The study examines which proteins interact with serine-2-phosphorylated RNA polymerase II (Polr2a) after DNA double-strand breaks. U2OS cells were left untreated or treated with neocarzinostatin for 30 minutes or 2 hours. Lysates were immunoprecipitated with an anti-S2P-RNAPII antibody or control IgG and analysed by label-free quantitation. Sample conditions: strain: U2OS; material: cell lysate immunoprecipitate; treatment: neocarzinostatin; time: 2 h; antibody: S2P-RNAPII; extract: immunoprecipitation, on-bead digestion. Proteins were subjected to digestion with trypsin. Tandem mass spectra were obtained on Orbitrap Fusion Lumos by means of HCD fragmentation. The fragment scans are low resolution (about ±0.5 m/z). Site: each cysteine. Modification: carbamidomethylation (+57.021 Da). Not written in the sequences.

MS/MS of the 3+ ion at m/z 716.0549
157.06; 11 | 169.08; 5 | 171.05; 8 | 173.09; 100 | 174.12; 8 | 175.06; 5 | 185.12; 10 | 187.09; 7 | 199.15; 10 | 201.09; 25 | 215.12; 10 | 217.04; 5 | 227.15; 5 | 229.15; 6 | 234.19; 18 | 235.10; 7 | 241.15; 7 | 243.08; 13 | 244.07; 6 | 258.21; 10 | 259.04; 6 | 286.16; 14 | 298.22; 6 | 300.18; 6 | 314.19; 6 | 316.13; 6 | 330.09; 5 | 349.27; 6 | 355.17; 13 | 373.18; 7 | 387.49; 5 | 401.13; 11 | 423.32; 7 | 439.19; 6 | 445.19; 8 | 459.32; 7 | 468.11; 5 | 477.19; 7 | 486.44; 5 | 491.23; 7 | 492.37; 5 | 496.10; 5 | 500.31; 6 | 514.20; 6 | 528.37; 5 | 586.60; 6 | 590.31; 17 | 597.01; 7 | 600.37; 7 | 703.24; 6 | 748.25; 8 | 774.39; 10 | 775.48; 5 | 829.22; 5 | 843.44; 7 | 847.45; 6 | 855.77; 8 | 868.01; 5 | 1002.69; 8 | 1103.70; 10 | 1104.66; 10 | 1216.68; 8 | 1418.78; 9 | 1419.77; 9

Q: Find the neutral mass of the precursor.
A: Applying (m/z − 1.00728) × 3 yields 2145.143 Da.

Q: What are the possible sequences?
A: SLDGLLESDLTDLAILKDSK - confident

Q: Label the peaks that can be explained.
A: 173.09 a2, 201.09 b2, 234.19 y2, 298.22 b3-H2O, 316.13 b3, 349.27 y3, 355.17 b4-H2O, 373.18 b4, 459.32 y4-H2O, 477.19 y4, 590.31 y5, 774.39 y7 or y14++, 1002.69 y9, 1103.70 y10, 1216.68 y11, 1418.78 y13, 1419.77 y13 M+1

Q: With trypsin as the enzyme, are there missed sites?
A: Missed cleavages: 1; C-terminal to K17.